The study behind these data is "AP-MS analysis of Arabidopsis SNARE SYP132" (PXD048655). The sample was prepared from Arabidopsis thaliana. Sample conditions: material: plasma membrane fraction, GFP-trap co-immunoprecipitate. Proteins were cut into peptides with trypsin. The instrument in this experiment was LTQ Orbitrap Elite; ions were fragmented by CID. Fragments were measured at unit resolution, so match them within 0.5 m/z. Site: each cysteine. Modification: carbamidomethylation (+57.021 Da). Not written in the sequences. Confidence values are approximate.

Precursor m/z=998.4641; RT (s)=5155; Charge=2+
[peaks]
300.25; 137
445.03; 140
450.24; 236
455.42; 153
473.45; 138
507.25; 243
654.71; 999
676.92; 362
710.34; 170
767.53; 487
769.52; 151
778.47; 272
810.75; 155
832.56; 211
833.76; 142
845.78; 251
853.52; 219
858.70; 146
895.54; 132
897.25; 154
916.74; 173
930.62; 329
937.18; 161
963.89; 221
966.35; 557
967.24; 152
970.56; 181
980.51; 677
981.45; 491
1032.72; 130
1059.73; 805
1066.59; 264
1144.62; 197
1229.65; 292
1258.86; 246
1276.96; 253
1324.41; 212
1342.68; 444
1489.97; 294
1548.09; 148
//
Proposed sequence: DADM(ox)FDLLEYIFGFQR, probability 90%
Molecular formula: C92H130N20O28S; Calculated monoisotopic mass: 1994.9084 Da; Precursor mass error: +2.6 ppm; Cleavages seen: 7 of 15; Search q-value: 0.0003; Order not shown by the fragments: D1-M4, F5-L8, F14-R16
Matched peaks:
y(3)	450.24
y(4)	507.25
y(5)	654.71
y(6)	767.53
y(7)	930.62
y(8)	1059.73
b(9)	1066.59
b(10)	1229.65
b(11)	1342.68
b(12)	1489.97
y(12)	1548.09